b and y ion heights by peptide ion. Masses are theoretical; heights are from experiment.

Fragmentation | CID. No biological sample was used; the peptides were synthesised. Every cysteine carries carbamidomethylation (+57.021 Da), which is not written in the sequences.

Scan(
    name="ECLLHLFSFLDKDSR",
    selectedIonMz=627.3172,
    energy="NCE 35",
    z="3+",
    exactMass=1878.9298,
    peak_list=[(175.119, 1, "y1"), (189.093, 1, "y3^2"), (253.140, 7, "y4^2"), (262.151, 100, "y2"), (290.081, 4, "b2"), (310.654, 1, "y5^2"), (327.157, 1, "b5^2"), (367.196, 4, "y6^2"), (377.178, 5, "y3"), (403.165, 4, "b3"), (440.730, 4, "y7^2"), (457.234, 1, "b7^2"), (484.246, 6, "y8^2"), (500.750, 1, "b8^2"), (505.273, 6, "y4"), (516.249, 1, "b4"), (557.780, 16, "y9^2"), (574.284, 2, "b9^2"), (614.322, 23, "y10^2"), (620.300, 9, "y5"), (653.308, 2, "b5"), (682.852, 61, "y11^2"), (688.339, 1, "b11^2"), (733.384, 5, "y6"), (739.394, 34, "y12^2"), (752.387, 1, "b12^2"), (766.392, 3, "b6"), (795.936, 40, "y13^2"), (809.900, 100, "b13^2"), (853.416, 4, "b14^2"), (875.951, 2, "y14^2"), (880.452, 2, "y7"), (913.460, 2, "b7"), (967.484, 5, "y8"), (1000.492, 1, "b8"), (1114.553, 2, "y9"), (1147.560, 1, "b9"), (1227.637, 1, "y10"), (1260.645, 1, "b10"), (1375.672, 2, "b11")]
)

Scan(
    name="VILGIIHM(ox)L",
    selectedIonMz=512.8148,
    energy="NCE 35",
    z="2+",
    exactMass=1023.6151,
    peak_list=[(213.160, 32, "b2"), (265.144, 1, "y4^2"), (279.137, 5, "y2"), (326.244, 14, "b3"), (350.197, 1, "y6^2"), (383.265, 12, "b4"), (406.739, 36, "y7^2"), (416.196, 16, "y3"), (447.267, 21, "b8^2"), (463.281, 4, "y8^2"), (496.349, 35, "b5"), (529.280, 39, "y4"), (609.433, 8, "b6"), (642.364, 9, "y5"), (699.386, 42, "y6"), (746.492, 4, "b7"), (812.470, 100, "y7"), (893.528, 4, "b8"), (925.554, 2, "y8")]
)

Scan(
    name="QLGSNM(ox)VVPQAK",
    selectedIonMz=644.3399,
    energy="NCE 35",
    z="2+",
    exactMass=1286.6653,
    peak_list=[(218.150, 1, "y2"), (242.150, 2, "b2"), (299.171, 1, "b3"), (346.208, 1, "y3"), (386.203, 1, "b4"), (443.261, 100, "y4"), (451.742, 1, "y8^2"), (495.258, 1, "y9^2"), (500.246, 1, "b5"), (523.769, 3, "y10^2"), (542.330, 13, "y5"), (580.311, 2, "y11^2"), (641.398, 1, "y6"), (647.282, 1, "b6"), (746.350, 3, "b7"), (788.433, 3, "y7"), (845.419, 19, "b8"), (902.476, 2, "y8"), (942.471, 2, "b9"), (989.508, 1, "y9"), (1046.530, 10, "y10"), (1070.530, 1, "b10"), (1141.567, 1, "b11"), (1159.614, 1, "y11")]
)

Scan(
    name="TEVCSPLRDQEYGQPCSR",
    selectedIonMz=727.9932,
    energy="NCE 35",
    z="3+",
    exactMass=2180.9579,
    peak_list=[(231.098, 12, "b2"), (260.121, 3, "y4^2"), (262.151, 1, "y2"), (324.150, 3, "y5^2"), (330.166, 8, "b3"), (352.661, 1, "y6^2"), (422.182, 3, "y3"), (434.193, 7, "y7^2"), (472.237, 7, "b8^2"), (490.197, 6, "b4"), (498.714, 3, "y8^2"), (519.234, 71, "y4"), (562.743, 4, "y9^2"), (577.229, 7, "b5"), (593.780, 20, "b10^2"), (620.257, 13, "y10^2"), (647.293, 13, "y5"), (658.301, 28, "b11^2"), (674.281, 3, "b6"), (698.307, 10, "y11^2"), (704.314, 31, "y6"), (739.833, 5, "b12^2"), (754.849, 2, "y12^2"), (768.343, 5, "b13^2"), (787.365, 2, "b7"), (803.376, 35, "y13^2"), (832.373, 60, "b14^2"), (846.892, 49, "y14^2"), (867.378, 20, "y7"), (880.899, 3, "b15^2"), (926.907, 85, "y15^2"), (943.467, 3, "b8"), (960.914, 3, "b16^2"), (976.441, 100, "y16^2"), (996.420, 9, "y8"), (1004.430, 3, "b17^2"), (1058.494, 4, "b9"), (1124.479, 1, "y9"), (1186.552, 4, "b10"), (1239.506, 2, "y10"), (1315.595, 5, "b11"), (1478.658, 1, "b12"), (1535.679, 1, "b13"), (1663.738, 1, "b14")]
)

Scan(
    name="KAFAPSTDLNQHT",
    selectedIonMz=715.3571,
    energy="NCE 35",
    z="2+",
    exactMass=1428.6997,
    peak_list=[(200.139, 1, "b2"), (257.124, 5, "y2"), (347.208, 4, "b3"), (352.192, 1, "b7^2"), (364.172, 1, "y6^2"), (385.183, 1, "y3"), (409.706, 1, "b8^2"), (418.245, 40, "b4"), (458.212, 1, "y8^2"), (466.248, 1, "b9^2"), (499.226, 5, "y4"), (506.738, 12, "y9^2"), (515.298, 2, "b5"), (523.269, 1, "b10^2"), (542.257, 3, "y10^2"), (587.299, 3, "b11^2"), (602.330, 3, "b6"), (612.310, 21, "y5"), (615.791, 2, "y11^2"), (651.310, 3, "y12^2"), (655.828, 46, "b12^2"), (703.377, 4, "b7"), (727.337, 4, "y6"), (818.404, 28, "b8"), (828.385, 4, "y7"), (915.417, 6, "y8"), (931.488, 8, "b9"), (1012.469, 100, "y9"), (1045.531, 10, "b10"), (1083.506, 19, "y10"), (1173.590, 37, "b11"), (1230.575, 15, "y11"), (1301.612, 12, "y12"), (1310.649, 1, "b12")]
)

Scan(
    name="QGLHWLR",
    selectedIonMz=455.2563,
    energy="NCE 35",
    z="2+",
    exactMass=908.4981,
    peak_list=[(175.119, 44, "y1"), (186.087, 5, "b2"), (218.619, 1, "b4^2"), (288.203, 52, "y2"), (299.171, 22, "b3"), (306.174, 40, "y4^2"), (362.716, 27, "y5^2"), (368.200, 11, "b6^2"), (391.227, 55, "y6^2"), (436.230, 23, "b4"), (474.282, 100, "y3"), (611.341, 54, "y4"), (622.310, 18, "b5"), (724.425, 18, "y5"), (735.394, 18, "b6"), (781.447, 14, "y6")]
)

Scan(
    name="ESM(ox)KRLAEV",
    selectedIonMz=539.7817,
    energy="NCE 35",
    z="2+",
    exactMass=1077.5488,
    peak_list=[(217.082, 1, "b2"), (247.129, 4, "y2"), (318.166, 6, "y3"), (364.117, 2, "b3"), (416.721, 10, "b7^2"), (431.250, 20, "y4"), (431.744, 20, "y7^2"), (475.260, 48, "y8^2"), (481.242, 100, "b8^2"), (492.212, 1, "b4"), (587.351, 13, "y5"), (648.313, 6, "b5"), (715.446, 12, "y6"), (761.397, 7, "b6"), (832.435, 13, "b7"), (862.482, 3, "y7"), (949.514, 1, "y8"), (961.477, 2, "b8")]
)

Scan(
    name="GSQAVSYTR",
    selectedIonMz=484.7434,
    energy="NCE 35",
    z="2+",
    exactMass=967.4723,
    peak_list=[(145.061, 1, "b2"), (175.119, 2, "y1"), (273.119, 7, "b3"), (276.167, 7, "y2"), (313.169, 1, "y5^2"), (344.156, 25, "b4"), (348.687, 1, "y6^2"), (412.717, 26, "y7^2"), (439.230, 22, "y3"), (443.225, 64, "b5"), (456.233, 2, "y8^2"), (526.262, 100, "y4"), (530.257, 14, "b6"), (625.330, 44, "y5"), (693.320, 4, "b7"), (696.367, 32, "y6"), (794.368, 3, "b8"), (824.426, 1, "y7")]
)

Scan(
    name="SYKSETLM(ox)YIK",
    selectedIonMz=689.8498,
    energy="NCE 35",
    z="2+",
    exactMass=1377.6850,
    peak_list=[(251.103, 2, "b2"), (260.197, 2, "y2"), (298.140, 1, "b5^2"), (342.193, 1, "y5^2"), (379.198, 7, "b3"), (392.717, 1, "y6^2"), (405.206, 1, "b7^2"), (423.260, 6, "y3"), (457.239, 1, "y7^2"), (466.230, 7, "b4"), (560.255, 3, "b9^2"), (564.802, 82, "y9^2"), (570.296, 13, "y4"), (595.272, 11, "b5"), (616.797, 2, "b10^2"), (646.334, 6, "y10^2"), (683.380, 6, "y5"), (696.320, 1, "b6"), (784.427, 18, "y6"), (809.404, 6, "b7"), (913.470, 21, "y7"), (956.439, 6, "b8"), (1000.502, 100, "y8"), (1119.503, 5, "b9"), (1128.597, 12, "y9"), (1232.587, 14, "b10")]
)

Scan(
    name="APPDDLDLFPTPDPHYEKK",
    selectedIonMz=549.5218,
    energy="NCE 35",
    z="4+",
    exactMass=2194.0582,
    peak_list=[(169.097, 1, "b2"), (189.776, 1, "y4^3"), (235.462, 1, "y5^3"), (266.150, 1, "b3"), (275.208, 1, "y2"), (284.160, 1, "y4^2"), (306.156, 1, "y7^3"), (338.507, 1, "y8^3"), (352.690, 1, "y5^2"), (372.189, 1, "y9^3"), (381.177, 1, "b4"), (401.216, 74, "y6^2"), (404.250, 1, "y3"), (404.540, 48, "y10^3"), (453.563, 12, "y11^3"), (491.258, 3, "y12^3"), (496.204, 3, "b5"), (507.256, 5, "y8^2"), (529.600, 1, "y13^3"), (557.780, 1, "y9^2"), (567.294, 1, "y14^3"), (567.314, 1, "y4"), (605.637, 1, "y15^3"), (606.306, 100, "y10^2"), (609.288, 2, "b6"), (676.330, 8, "y17^3"), (679.841, 13, "y11^2"), (704.373, 1, "y5"), (708.681, 1, "y18^3"), (724.315, 9, "b7"), (736.383, 1, "y12^2"), (793.896, 1, "y13^2"), (801.425, 1, "y6"), (814.883, 1, "b15^2"), (837.399, 50, "b8"), (850.438, 1, "y14^2"), (896.415, 1, "b16^2"), (916.452, 1, "y7"), (984.467, 15, "b9"), (1013.505, 1, "y8"), (1013.991, 1, "y17^2"), (1081.520, 1, "b10"), (1182.568, 1, "b11")]
)

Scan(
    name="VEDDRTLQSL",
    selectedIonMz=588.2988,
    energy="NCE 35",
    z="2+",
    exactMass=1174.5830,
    peak_list=[(219.134, 40, "y2"), (229.118, 15, "b2"), (308.140, 1, "b5^2"), (344.145, 5, "b3"), (347.193, 12, "y3"), (359.216, 1, "y6^2"), (415.206, 3, "b7^2"), (459.172, 3, "b4"), (460.277, 4, "y4"), (474.243, 4, "y8^2"), (479.235, 34, "b8^2"), (522.751, 59, "b9^2"), (538.765, 4, "y9^2"), (561.324, 14, "y5"), (615.273, 10, "b5"), (716.321, 7, "b6"), (717.425, 5, "y6"), (829.405, 48, "b7"), (832.452, 6, "y7"), (947.479, 39, "y8"), (957.464, 100, "b8"), (1044.496, 4, "b9"), (1076.522, 2, "y9")]
)

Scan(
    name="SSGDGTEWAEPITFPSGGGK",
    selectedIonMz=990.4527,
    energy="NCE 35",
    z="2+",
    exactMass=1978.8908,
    peak_list=[(318.177, 2, "y4"), (347.120, 1, "b4"), (404.141, 1, "b5"), (405.209, 2, "y5"), (480.761, 1, "y10^2"), (502.262, 43, "y6"), (505.189, 2, "b6"), (545.282, 1, "y11^2"), (634.231, 4, "b7"), (649.330, 21, "y7"), (738.362, 1, "y14^2"), (750.378, 29, "y8"), (820.311, 9, "b8"), (863.462, 3, "y9"), (891.348, 11, "b9"), (946.937, 1, "y19^2"), (960.515, 100, "y10"), (1020.391, 29, "b10"), (1089.557, 45, "y11"), (1117.443, 1, "b11"), (1160.595, 37, "y12"), (1230.527, 13, "b12"), (1331.575, 10, "b13"), (1346.674, 25, "y13"), (1475.717, 7, "y14"), (1478.643, 20, "b14"), (1575.696, 1, "b15"), (1576.764, 1, "y15"), (1633.786, 1, "y16"), (1662.728, 1, "b16"), (1719.750, 1, "b17"), (1748.813, 1, "y17"), (1776.771, 1, "b18"), (1805.834, 1, "y18"), (1833.793, 1, "b19")]
)